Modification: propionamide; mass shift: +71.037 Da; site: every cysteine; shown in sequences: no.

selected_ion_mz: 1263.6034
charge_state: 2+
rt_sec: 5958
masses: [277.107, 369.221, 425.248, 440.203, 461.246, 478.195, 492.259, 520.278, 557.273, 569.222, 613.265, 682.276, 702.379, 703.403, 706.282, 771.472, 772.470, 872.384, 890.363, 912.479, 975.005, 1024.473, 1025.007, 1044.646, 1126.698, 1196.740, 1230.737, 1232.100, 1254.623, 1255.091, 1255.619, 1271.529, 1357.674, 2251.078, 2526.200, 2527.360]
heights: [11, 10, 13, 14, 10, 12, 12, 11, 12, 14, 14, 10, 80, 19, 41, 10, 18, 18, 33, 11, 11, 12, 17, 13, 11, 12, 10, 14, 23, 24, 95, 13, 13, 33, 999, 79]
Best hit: QFDSPMPSPFQGGSFTLPLDVMK - about even
Precursor neutral mass: 2525.192 Da
Fragment ions:
702.379 y6+
1025.007 y19++
2251.078 y21+
478.195 b4+
706.282 b6+
890.363 b8+
1255.091 precursor-NH3++
2526.200 precursor+

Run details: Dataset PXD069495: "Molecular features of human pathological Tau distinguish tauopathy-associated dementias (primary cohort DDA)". Sampled organism(s): Homo sapiens. The protease used was trypsin. MS instrument: timsTOF Pro.